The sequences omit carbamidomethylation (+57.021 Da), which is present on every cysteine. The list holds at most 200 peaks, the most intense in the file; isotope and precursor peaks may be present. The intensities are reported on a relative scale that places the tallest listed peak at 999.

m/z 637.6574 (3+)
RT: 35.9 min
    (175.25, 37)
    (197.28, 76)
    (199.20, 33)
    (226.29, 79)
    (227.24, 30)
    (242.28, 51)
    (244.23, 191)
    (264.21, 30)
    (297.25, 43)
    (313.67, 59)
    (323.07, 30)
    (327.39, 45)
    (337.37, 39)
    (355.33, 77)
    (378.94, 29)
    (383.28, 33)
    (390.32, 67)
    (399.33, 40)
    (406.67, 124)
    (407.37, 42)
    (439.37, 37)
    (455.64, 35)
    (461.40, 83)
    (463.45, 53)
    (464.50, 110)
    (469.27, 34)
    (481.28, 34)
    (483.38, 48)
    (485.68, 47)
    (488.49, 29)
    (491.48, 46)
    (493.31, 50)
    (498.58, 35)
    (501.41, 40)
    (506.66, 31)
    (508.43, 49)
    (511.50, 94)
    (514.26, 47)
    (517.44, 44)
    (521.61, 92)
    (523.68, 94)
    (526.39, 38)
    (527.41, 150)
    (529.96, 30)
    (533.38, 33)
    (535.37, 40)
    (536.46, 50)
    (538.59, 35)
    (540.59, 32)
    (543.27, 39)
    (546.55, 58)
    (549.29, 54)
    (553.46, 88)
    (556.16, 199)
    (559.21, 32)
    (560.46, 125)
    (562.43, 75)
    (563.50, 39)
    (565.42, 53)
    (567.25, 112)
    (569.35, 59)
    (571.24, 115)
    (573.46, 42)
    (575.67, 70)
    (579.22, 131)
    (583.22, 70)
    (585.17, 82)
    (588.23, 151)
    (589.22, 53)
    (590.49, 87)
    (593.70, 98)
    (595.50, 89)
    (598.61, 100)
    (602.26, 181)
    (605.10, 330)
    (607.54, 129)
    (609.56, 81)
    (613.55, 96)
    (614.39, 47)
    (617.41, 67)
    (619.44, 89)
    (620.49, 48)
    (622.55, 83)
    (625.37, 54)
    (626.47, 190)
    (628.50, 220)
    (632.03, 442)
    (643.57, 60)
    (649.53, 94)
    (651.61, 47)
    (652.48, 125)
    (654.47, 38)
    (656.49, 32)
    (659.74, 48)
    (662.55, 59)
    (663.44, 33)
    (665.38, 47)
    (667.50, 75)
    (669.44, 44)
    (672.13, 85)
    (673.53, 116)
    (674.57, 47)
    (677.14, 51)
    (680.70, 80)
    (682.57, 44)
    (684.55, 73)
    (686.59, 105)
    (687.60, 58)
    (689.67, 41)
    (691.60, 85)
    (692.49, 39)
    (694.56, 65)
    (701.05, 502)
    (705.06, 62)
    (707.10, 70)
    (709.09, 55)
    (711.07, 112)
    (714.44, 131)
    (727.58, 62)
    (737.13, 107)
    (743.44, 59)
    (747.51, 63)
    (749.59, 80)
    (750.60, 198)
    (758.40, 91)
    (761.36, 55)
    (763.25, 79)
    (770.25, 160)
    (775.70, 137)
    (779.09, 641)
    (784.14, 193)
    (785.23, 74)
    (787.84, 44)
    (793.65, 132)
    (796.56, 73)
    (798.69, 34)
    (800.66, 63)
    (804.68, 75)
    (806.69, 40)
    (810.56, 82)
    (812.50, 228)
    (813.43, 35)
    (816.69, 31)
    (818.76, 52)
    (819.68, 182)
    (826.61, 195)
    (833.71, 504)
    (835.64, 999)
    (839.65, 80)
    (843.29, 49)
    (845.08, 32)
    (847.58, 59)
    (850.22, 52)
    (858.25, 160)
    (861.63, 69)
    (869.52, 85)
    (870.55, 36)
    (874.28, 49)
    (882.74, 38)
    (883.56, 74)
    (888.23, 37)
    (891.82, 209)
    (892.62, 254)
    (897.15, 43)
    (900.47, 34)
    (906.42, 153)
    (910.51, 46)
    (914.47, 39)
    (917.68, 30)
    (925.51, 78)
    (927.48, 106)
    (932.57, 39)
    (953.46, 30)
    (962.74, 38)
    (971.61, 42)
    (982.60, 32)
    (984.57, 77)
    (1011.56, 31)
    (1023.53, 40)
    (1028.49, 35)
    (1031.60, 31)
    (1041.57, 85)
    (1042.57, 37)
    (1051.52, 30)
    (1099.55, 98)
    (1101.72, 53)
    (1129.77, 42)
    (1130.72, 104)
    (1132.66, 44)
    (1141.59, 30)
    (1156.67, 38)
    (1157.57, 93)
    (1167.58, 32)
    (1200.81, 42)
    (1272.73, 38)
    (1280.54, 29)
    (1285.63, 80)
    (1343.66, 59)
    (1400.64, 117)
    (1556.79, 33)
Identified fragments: 242.28 -> b2; 355.33 -> b3; 390.32 -> y3; 464.50 -> y8^2; 511.50 -> b5; 527.41 -> y4; 579.22 -> b12^2 or y10^2; 607.54 -> b7-H2O; 626.47 -> y5; 632.03 -> parent-H2O^3; 701.05 -> y13^2; 750.60 -> y14^2; 779.09 -> y15^2; 812.50 -> y7; 813.43 -> y7 iso1; 835.64 -> y16^2; 869.52 -> b9; 870.55 -> b9 iso1; 927.48 -> y8; 984.57 -> b10; 1099.55 -> b11; 1156.67 -> b12; 1157.57 -> y10; 1285.63 -> b13; 1343.66 -> y12; 1400.64 -> y13; 1556.79 -> y15
Candidates, best first:
1) KILGVGGEDDDGEVHRSK (0.99)
Modified residues: none | Monoisotopic mass: 1909.9494 Da | Explained intensity: 28% | Bonds covered: 13 of 17 | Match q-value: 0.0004 | Source protein: Tumor protein p53-inducible protein 11 (TP53I11, A0A6J0U2G1) | Location: 26-43 | Observed mass: 1909.950 Da

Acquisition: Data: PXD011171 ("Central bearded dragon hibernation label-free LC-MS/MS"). The sample was obtained from Pogona vitticeps. Proteolysis was carried out with trypsin. Acquisition instrument: Orbitrap Fusion Lumos. MS2 resolution: low (0.5 m/z tolerance).